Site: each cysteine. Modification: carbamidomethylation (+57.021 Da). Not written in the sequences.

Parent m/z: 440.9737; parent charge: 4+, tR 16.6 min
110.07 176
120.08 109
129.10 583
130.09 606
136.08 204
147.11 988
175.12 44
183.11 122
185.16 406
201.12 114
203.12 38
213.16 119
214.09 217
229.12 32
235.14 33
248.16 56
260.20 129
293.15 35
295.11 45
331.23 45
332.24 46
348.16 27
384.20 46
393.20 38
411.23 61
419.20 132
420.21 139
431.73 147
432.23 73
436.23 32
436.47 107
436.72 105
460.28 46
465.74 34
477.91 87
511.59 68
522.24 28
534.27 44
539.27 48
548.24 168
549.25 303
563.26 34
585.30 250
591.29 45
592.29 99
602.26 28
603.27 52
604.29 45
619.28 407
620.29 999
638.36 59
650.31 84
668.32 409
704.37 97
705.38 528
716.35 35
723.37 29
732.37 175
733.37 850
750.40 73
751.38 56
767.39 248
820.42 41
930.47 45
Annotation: y(1) +K 147.11, y(5) 638.36, y(6) +E 767.39, y(7) +Y 930.47, y(7)^2 465.74, y(8)^2 +H 534.27, y(10)^3 +NI 432.23, y(11)^3 +H 477.91, y(12)^3 +T 511.59, b(2) +EV 229.12, y(1)-18 129.10, y(1)-17 130.09, b(5)-18 563.26, a(2) 201.12, parent-18^4 436.47, parent-17^4 436.72, immonium H 110.07, immonium Y 136.08
Hits:
1. EVTHNIHYETYRAK [confident]
Molecular formula: C78H117N23O24
Theoretical neutral mass: 1759.8642 Da
Precursor error: +0.9 ppm
Share of listed intensity explained: 34%
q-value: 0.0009
Observed mass: 1759.866 Da
Order not shown by the fragments: E1-V2, N5-I6, T10-A13
Probable co-eluting peptide: RFDEAIK [z=2] - y(2) 260.20, y(3) 331.23, b(3) 419.20, y(4) 460.28, b(4) 548.24, b(5) 619.28, b(6) 732.37

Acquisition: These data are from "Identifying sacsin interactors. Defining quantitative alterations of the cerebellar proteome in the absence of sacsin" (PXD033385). Species in the dataset: Homo sapiens and Mus musculus. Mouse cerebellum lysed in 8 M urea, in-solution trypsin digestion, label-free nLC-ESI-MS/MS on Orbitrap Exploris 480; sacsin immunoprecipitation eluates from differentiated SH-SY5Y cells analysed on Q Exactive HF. Sample details: strain: C57BL/6; material: cerebellum; genotype: Sacs knockout; extract: whole tissue lysate (8 M urea); method: Orbitrap Exploris 480. Digestion protease: trypsin. Frag. method: HCD.